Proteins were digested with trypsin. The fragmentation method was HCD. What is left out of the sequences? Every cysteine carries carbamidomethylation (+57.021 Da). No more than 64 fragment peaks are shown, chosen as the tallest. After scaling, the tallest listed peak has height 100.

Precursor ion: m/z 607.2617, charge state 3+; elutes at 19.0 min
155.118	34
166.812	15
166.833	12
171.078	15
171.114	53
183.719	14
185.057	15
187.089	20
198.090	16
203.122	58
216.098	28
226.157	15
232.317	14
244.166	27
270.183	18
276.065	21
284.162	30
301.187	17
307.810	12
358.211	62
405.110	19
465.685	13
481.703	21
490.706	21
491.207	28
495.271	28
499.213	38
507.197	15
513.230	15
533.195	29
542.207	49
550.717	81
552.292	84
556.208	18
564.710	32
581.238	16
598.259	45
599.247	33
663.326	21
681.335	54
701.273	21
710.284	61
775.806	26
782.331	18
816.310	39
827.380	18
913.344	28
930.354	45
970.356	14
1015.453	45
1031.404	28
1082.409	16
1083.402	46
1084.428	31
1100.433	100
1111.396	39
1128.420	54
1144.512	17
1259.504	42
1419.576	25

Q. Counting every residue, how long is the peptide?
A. 15 residues long.

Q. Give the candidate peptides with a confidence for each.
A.
  GIVMCDESTNCDYKK - 99%

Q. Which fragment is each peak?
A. 171.114: b_2, 270.183: b_3, 701.273: y_11-H2O 2+, 710.284: y_11 2+, 775.806: y_12 2+, 827.380: y_6, 1015.453: y_8, 1144.512: y_9, 1419.576: y_11

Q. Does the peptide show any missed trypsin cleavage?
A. 1 missed: after K14.

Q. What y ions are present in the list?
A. y6, y8, y9, y11 and y12.